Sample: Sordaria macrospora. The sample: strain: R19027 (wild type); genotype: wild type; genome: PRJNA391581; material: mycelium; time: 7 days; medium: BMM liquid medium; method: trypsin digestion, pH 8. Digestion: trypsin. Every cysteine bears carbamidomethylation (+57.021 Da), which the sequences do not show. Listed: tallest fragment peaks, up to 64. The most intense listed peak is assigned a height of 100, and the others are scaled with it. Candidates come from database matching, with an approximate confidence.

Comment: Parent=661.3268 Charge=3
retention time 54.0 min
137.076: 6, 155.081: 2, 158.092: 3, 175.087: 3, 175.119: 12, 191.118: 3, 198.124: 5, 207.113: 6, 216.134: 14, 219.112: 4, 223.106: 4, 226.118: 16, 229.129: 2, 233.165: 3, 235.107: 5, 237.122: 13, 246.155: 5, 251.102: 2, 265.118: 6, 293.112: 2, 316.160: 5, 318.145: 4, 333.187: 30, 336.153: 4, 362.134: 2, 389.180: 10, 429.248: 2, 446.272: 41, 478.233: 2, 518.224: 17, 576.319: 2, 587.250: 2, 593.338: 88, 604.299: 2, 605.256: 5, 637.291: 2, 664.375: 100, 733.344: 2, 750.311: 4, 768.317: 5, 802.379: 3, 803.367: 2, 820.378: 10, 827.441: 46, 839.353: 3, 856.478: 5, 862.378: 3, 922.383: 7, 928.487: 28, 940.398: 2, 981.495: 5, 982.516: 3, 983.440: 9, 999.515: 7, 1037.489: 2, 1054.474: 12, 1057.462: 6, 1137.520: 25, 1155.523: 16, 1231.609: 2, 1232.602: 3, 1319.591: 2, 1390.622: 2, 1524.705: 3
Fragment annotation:
175.119,y1 +R
246.155,y2 +A
333.187,y3 +S
446.272,y4 +L
593.338,y5 +F
664.375,y6 +A
827.441,y7 +Y
928.487,y8 +T
999.515,y9 +A
216.134,b2 +SK
604.299,b5 +PQY
733.344,b6 +E
820.378,b7 +S
983.440,b8 +Y
1054.474,b9 +A
1155.523,b10 +T
158.092,y1-NH3
229.129,y2-NH3
316.160,y3-NH3
429.248,y4-NH3
576.319,y5-NH3
982.516,y9-NH3
1231.609,y11-H2O
1232.602,y11-NH3
1524.705,y13-NH3
198.124,b2-H2O
802.379,b7-H2O
803.367,b7-NH3
1137.520,b10-H2O
191.118,int AF-CO
207.113,int YA-CO
219.112,int AF
223.106,int SY-CO
226.118,int PQ
235.107,int YA
237.122,int TY-CO
251.102,int SY
265.118,int TY
293.112,int YE
318.145,int YAT-H2O
336.153,int YAT
389.180,int PQY
518.224,int PQYE
605.256,int PQYES
768.317,int PQYESY
Plausible peptides:
* SKPQYESYATYAFLSAR, probability 0.99
Theoretical neutral mass: 1980.9581 Da; Backbone bonds with an ion: 13 of 16; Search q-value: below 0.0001; Source protein: Rhamnogalacturonase A/B/Epimerase-like pectate lyase domain-containing protein (SMACR_09111, A0A8S8ZIC8); Order taken from the database: S1-K2, P3-Y5